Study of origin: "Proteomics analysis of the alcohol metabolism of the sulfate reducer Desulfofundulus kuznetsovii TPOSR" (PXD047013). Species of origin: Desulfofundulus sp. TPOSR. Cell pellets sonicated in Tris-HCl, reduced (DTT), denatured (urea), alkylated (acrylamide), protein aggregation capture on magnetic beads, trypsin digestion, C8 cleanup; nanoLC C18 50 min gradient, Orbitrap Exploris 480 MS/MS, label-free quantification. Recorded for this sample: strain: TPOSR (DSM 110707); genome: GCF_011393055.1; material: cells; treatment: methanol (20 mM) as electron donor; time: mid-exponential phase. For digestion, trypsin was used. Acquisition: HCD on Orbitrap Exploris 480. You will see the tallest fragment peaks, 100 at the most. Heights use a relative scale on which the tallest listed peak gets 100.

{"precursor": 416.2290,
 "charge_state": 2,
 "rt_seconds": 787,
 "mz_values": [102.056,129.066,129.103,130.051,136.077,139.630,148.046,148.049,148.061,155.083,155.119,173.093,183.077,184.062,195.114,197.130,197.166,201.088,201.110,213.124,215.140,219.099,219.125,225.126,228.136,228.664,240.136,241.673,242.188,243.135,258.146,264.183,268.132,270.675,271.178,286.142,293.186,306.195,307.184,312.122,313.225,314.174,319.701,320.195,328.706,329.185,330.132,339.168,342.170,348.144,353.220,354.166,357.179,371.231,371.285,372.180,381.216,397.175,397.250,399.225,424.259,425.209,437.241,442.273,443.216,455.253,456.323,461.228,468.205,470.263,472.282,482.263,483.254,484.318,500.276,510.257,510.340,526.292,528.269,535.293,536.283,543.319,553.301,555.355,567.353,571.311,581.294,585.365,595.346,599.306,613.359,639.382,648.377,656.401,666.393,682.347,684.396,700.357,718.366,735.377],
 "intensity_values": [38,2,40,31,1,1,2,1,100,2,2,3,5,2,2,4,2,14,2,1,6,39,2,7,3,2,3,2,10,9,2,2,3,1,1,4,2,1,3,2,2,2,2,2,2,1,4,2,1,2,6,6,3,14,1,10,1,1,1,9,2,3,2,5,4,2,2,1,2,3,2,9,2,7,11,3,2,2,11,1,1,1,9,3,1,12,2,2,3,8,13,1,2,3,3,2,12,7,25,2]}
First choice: LKELEAE, high, 99%
Molecular formula: C36H62N8O14; Calculated mass: 830.4385 Da; Precursor error: +5.9 ppm; Bond coverage: 6 of 6; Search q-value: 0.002; Termini: one end was not made by the enzyme; Order taken from the database: none
Fragment matches:
Imm-E: 102.056
y1-H2O: 130.051
y1: 148.061
y2-H2O: 201.088
int. EL-CO: 215.140
y2: 219.099
int. EL-H2O: 225.126
int. KE-H2O: 240.136
b2: 242.188
int. EL: 243.135
int. KE: 258.146
b5 2+: 307.184
int. LEA: 314.174
y3-H2O: 330.132
y3: 348.144
b3-H2O: 353.220
int. ELE-H2O: 354.166
b3: 371.231
int. ELE: 372.180
y4-H2O: 443.216
a4: 456.323
y4: 461.228
b4: 484.318
int. KELE: 500.276
a5: 585.365
b5-H2O: 595.346
b5: 613.359
a6: 656.401
b6-H2O: 666.393
b6: 684.396
y6-H2O: 700.357
y6: 718.366